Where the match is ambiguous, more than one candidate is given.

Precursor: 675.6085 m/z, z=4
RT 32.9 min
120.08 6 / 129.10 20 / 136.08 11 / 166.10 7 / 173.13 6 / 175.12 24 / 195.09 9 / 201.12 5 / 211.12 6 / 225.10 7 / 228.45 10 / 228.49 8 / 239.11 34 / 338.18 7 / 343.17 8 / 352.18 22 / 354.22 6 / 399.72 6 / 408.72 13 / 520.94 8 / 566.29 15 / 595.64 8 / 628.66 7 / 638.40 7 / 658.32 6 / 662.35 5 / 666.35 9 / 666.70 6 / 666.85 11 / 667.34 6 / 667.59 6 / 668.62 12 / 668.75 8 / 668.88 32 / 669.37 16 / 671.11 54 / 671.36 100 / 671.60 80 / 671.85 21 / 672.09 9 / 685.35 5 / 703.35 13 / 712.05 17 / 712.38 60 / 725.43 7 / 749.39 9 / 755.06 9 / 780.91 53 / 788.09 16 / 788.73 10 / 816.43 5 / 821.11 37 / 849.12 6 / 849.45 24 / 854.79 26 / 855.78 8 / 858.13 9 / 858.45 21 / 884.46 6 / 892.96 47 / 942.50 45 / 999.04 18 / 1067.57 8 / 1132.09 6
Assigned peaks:
ion	m/z
int(TV-CO)	173.13
y1	175.12
int(TV)	201.12
a2	211.12
int(SH)	225.10
b2	239.11
b3	338.18
b6-H2O++	343.17
b6++	352.18
y3-NH3	354.22
b7-H2O++	399.72
b7++	408.72
y14+++	520.94
b5	566.29
y16+++	595.64
y17+++	628.66
y6	638.40
y18+++	666.35
y12++	668.88
precursor-H2O++++	671.11
precursor-NH3++++	671.36
precursor-NH3++++ M+1	671.60
b6-H2O	685.35
b6	703.35
y19+++	712.05
y13++	712.38
y7	725.43
y20+++	755.06
y14++	780.91
y21+++	788.09
b7	816.43
y22+++	821.11
y15++	849.45
y23+++	854.79
y16-NH3++	884.46
y16++	892.96
y17++	942.50
y18++	999.04
y19++	1067.57
y20++	1132.09
Assignment: HTVVEHLVSHHSPQRTESPGIPVR, secure
Mass error: -0.1 ppm; Share of listed intensity explained: 78%; Cleavages seen: 15 of 23; Protein's organism: Homo sapiens; Residues the ladder does not order: P13-E17, P19-V23

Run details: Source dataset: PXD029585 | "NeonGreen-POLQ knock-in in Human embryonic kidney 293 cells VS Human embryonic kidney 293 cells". The specimen is from Homo sapiens. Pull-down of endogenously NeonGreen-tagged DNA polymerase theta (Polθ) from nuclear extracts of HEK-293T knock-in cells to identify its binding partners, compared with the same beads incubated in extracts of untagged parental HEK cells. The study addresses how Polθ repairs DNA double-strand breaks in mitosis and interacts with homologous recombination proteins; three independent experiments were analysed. Experimental condition: strain: HEK-293T; material: nuclear extract; extract: mNeonGreen-Trap immunoprecipitation. The protease here was trypsin. Measured on Orbitrap Exploris 480 (HCD).